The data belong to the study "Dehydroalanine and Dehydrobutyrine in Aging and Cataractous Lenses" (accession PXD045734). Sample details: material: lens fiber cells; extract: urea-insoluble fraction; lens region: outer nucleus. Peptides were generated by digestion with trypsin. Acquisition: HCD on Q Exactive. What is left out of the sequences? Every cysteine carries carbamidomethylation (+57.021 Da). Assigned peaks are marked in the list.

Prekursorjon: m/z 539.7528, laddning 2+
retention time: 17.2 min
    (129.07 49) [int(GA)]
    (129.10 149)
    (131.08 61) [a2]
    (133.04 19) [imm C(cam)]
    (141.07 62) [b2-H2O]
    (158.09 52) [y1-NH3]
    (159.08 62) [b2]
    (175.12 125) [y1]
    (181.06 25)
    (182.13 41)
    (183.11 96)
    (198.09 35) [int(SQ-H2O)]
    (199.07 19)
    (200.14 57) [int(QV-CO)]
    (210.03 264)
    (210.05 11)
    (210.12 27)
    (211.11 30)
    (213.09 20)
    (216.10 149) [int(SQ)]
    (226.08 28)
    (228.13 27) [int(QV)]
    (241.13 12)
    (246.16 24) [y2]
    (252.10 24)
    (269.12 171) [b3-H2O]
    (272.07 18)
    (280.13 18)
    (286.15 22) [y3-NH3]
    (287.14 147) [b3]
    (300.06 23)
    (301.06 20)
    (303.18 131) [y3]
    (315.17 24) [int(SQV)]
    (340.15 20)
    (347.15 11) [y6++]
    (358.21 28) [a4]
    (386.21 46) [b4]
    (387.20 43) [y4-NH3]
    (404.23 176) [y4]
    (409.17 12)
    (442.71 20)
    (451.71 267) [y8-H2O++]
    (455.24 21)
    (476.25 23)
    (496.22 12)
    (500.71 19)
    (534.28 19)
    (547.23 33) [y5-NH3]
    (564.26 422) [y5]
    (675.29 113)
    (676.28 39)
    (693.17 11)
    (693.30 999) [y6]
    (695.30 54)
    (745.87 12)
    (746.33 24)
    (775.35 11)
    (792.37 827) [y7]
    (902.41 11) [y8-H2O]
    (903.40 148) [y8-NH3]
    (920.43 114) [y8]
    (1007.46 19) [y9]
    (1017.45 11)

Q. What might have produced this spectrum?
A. ASQVECTGAR, probability 99%

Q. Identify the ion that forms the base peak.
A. Peak m/z 693.30 -> y6: the last 6 residues (ECTGAR), charge 1+.

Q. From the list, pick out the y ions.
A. y1, y2, y3, y4, y5, y6, y7, y8 and y9.